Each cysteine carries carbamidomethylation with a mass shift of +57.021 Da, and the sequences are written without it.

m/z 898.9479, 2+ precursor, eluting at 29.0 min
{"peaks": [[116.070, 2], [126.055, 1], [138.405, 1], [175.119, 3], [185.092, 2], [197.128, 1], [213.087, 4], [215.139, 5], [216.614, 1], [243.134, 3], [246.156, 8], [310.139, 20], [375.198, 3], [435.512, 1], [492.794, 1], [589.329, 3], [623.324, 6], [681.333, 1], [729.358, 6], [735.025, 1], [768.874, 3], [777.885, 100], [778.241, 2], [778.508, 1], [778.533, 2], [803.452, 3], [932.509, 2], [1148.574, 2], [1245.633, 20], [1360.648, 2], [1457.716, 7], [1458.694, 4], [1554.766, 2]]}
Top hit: ELPPDPSEETLTIEAR
Confidence in the match: very strong, 99%
Precursor error: -1.5 ppm
Intensity explained: 91%
Backbone bonds with an ion: 11 of 15
Protein: Selenoprotein N (SELENON, Q9NZV5)
Residues: 146-161
Termini: one end was not made by the enzyme
Identified fragments:
m/z 175.119: y1
m/z 246.156: y2
m/z 375.198: y3
m/z 589.329: y5
m/z 803.452: y7
m/z 932.509: y8
m/z 1148.574: y10
m/z 1245.633: y11
m/z 623.324: y11++
m/z 1360.648: y12
m/z 1457.716: y13
m/z 729.358: y13++
m/z 1554.766: y14
m/z 777.885: y14++
m/z 243.134: b2
m/z 768.874: y14-H2O++
m/z 215.139: a2
m/z 185.092: int. PS
m/z 213.087: int. PD
m/z 310.139: int. PPD

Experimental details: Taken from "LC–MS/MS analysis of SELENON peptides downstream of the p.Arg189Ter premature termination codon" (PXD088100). Species sampled: Homo sapiens. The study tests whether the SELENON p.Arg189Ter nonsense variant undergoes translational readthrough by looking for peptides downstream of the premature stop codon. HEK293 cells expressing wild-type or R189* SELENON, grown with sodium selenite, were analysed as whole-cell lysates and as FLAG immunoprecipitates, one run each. Sample details: strain: HEK293; material: cultured cells; genotype: expressing wild-type SELENON (FLAG-tagged); treatment: sodium selenite; dose: 1 µM; extract: whole-cell lysate, gel-separated. Proteolysis: trypsin. The instrument was Q Exactive, and the fragmentation method was HCD.